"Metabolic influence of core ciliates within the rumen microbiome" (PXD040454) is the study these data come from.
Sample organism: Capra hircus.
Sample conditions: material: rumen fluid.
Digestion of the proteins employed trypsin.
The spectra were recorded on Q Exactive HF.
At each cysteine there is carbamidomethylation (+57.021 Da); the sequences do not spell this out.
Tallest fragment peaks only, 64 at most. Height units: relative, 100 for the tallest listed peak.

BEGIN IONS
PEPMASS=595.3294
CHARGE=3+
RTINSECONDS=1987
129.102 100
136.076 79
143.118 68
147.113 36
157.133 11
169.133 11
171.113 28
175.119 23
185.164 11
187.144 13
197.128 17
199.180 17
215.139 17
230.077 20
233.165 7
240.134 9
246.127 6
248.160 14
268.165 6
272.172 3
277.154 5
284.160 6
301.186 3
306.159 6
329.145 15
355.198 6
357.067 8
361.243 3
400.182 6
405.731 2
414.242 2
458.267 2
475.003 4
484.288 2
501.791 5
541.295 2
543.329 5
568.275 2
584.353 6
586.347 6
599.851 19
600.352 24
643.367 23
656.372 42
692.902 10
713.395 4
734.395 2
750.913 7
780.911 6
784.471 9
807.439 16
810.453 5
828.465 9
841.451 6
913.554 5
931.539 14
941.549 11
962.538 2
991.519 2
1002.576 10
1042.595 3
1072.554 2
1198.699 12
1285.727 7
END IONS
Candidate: AVNDVSPVAFKPTPSVR
Assignment confidence: secure
Modified residues: none
Error: +2.0 ppm
Bonds covered: 10 of 16
Protein match: Alpha-2-macroglobulin like 1 (A2ML1, A0A452ECU0)
Location: 708-724
Measured neutral mass: 1782.966 Da
Order not fixed by the main ion series: A1-V2, N3-D4, P7-V8, P12-T13, P14-V16
Peak identities:
143.118 → a2+
171.113 → b2+
175.119 → y1+
268.165 → int(PVA)
284.160 → int(VSP)
329.145 → int(VND)
355.198 → int(SPVA)
400.182 → b4+
458.267 → y4+
501.791 → y9++
543.329 → int(PVAFK)
568.275 → b6-H2O+
599.851 → y11++
600.352 → y11++ isotope
643.367 → y12++
656.372 → y6+
692.902 → y13++
784.471 → y7+
807.439 → y15++
931.539 → y8+
1002.576 → y9+
1198.699 → y11+
1285.727 → y12+